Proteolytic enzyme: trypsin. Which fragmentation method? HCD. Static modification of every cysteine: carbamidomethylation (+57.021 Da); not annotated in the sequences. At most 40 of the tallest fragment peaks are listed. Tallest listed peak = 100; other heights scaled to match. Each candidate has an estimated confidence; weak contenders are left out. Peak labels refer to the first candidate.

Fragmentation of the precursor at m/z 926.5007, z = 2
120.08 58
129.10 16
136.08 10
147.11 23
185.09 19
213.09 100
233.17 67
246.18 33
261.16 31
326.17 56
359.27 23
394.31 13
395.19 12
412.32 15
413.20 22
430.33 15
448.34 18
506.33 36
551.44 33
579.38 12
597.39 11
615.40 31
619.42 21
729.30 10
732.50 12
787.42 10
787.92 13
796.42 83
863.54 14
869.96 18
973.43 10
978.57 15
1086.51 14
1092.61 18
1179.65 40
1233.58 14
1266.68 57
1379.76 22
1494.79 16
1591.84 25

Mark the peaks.
y1 +K = 147.11; y2 +V = 246.18; y3 +I = 359.27; y4 +F = 506.33; y5 +L = 619.42; y6 +L = 732.50; y7 +M = 863.54; y8 +D = 978.57; y9 +N = 1092.61; y10 +S = 1179.65; y11 +S = 1266.68; y12 +L = 1379.76; y13 +D = 1494.79; y14 +P = 1591.84; y14++ = 796.42; y15++ +F = 869.96; b2 +IF = 261.16; b11 = 1233.58; y1-H2O = 129.10; y14-H2O++ = 787.42; y14-NH3++ = 787.92; a2 = 233.17; int. PD-CO = 185.09; int. PD = 213.09; int. PDL = 326.17; int. PDLS = 413.20; immonium F = 120.08

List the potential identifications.
IFPDLSSNDMLLFIVK
Probability correct: 0.99

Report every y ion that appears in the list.
y1, y2, y3, y4, y5, y6, y7, y8, y9, y10, y11, y12, y13, y14 and y15.

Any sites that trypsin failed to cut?
No, none.